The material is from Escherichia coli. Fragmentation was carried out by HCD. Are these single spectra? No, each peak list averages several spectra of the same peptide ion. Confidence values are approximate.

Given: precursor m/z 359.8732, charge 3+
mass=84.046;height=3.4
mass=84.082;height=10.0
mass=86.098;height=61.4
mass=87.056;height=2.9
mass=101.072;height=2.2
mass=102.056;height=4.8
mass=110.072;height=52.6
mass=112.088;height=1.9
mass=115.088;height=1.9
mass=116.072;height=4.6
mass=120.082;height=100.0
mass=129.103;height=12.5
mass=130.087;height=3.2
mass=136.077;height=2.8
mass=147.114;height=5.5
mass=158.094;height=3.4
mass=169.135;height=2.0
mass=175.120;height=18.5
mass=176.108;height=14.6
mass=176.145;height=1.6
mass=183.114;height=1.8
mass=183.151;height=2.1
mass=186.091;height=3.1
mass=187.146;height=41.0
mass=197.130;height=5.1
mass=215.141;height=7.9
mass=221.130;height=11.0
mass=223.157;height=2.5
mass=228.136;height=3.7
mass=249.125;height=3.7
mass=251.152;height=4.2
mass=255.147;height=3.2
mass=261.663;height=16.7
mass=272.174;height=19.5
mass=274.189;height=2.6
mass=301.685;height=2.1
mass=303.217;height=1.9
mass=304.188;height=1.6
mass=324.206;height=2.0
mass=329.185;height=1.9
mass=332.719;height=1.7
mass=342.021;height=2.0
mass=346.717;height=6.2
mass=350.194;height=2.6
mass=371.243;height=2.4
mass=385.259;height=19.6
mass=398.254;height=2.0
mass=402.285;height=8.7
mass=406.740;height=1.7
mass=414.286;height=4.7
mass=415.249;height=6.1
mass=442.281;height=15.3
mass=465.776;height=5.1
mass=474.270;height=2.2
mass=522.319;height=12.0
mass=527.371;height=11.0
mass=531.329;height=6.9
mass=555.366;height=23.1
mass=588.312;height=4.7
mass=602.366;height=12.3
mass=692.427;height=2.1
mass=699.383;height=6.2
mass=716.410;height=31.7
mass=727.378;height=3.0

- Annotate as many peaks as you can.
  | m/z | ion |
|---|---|
| 147.114 | y_1 +K |
| 303.217 | y_2 +R |
| 402.285 | y_3 +V |
| 531.329 | y_4 +E |
| 602.366 | y_5 +A |
| 301.685 | y_5²⁺ |
| 716.410 | y_6 +N |
| 415.249 | y_7²⁺ +I |
| 465.776 | y_8²⁺ +T |
| 249.125 | b_2 +FT |
| 129.103 | y_1-H2O |
| 130.087 | y_1-NH3 |
| 385.259 | y_3-NH3 |
| 699.383 | y_6-NH3 |
| 350.194 | y_6-NH3²⁺ |
| 406.740 | y_7-NH3²⁺ |
| 221.130 | a_2 |
| 158.094 | internal NA-CO |
| 186.091 | internal NA |
| 187.146 | internal TI-CO |
| 197.130 | internal TI-H2O |
| 215.141 | internal TI |
| 228.136 | internal IN |
| 329.185 | internal TIN |
| 84.046 | imm E-H2O |
| 84.082 | imm K-NH3 |
| 86.098 | imm L/I |
| 87.056 | imm N |
| 102.056 | imm E |
| 112.088 | imm R-NH3 |
| 120.082 | imm F |

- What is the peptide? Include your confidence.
  FTINAEVRK
Probability correct: 99%
Other possibilities: none

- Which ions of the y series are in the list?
  y1, y2, y3, y4, y5, y6, y7 and y8.